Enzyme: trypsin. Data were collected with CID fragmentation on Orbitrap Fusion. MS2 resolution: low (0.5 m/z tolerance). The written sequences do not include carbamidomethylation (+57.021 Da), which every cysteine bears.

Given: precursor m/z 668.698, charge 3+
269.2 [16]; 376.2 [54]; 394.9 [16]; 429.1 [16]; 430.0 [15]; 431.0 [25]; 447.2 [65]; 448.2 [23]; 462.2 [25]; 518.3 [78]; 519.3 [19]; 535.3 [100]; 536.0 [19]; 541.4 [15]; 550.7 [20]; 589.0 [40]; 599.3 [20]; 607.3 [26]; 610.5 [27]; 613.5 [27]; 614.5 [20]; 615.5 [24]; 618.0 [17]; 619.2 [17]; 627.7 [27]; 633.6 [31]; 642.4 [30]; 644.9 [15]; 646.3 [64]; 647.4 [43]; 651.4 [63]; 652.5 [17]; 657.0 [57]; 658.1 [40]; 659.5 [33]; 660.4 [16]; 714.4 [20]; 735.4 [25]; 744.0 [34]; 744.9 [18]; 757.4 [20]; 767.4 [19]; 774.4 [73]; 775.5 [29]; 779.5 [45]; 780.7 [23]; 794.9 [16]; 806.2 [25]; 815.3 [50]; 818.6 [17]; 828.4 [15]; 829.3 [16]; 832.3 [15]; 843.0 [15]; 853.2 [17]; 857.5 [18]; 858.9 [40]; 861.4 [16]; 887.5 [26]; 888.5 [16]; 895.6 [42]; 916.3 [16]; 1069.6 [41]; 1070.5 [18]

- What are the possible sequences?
  SKPSAPFITSTLQQAASNR
Confidence: very strong, 99%

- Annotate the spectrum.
  376.2: y3, 447.2: y4, 518.3: y5, 646.3: y6, 774.4: y7, 887.5: y8, 589.0: y11^2, 767.4: y14^2, 828.4: b8, 744.0: b14^2, 779.5: b15^2, 815.3: b16^2, 858.9: b17^2, 448.2: y4 M+1, 519.3: y5 M+1, 775.5: y7 M+1, 888.5: y8 M+1

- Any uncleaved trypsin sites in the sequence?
  There are none.

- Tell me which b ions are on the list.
  b8, b14, b15, b16 and b17.

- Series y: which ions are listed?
  y3, y4, y5, y6, y7, y8, y11 and y14.

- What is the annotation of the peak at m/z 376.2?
  m/z 376.2 is labelled y3, which refers to the last 3 residues (SNR), charge 1+.